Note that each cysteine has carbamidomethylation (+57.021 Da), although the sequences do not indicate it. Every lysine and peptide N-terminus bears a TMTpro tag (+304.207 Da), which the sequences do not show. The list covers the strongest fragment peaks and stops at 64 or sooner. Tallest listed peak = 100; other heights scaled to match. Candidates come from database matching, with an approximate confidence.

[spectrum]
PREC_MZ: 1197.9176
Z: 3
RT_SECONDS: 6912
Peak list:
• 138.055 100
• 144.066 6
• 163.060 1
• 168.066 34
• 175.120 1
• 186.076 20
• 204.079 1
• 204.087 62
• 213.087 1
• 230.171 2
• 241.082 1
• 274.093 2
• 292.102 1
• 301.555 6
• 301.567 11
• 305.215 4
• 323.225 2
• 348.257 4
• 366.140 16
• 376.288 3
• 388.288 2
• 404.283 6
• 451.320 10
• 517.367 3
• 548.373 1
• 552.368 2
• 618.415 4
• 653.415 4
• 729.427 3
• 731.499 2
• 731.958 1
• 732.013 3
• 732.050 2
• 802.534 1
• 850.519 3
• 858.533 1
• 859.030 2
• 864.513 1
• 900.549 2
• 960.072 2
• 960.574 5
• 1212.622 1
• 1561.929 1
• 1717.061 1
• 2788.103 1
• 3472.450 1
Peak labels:
451.32 → y1
552.37 → y2
653.42 → y3
404.28 → b1
517.37 → b2
618.42 → b3
731.50 → b4
802.53 → b5
376.29 → a1
138.06 → HexNAc fragment
144.07 → HexNAc fragment
168.07 → HexNAc-2H2O
186.08 → HexNAc-H2O
204.09 → HexNAc
366.14 → HexHexNAc
858.53 → Y0++
960.07 → Y1++
305.22 → tag ion
859.03 → Y0++ isotope
Rank 1: VLTLANFTTK carrying about 1874 Da of N-glycan of unsettled composition, taking the precursor as the M+2 isotope peak - 90%
Neutral mass: 3590.731 Da

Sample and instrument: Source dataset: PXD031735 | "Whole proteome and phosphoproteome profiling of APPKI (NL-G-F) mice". The sample originates from Mus musculus. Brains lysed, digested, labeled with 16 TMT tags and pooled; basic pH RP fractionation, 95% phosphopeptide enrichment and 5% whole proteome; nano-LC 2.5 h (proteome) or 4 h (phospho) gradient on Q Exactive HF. Enzyme used for proteolysis: trypsin. Fragmentation by HCD; spectra measured on Q Exactive HF.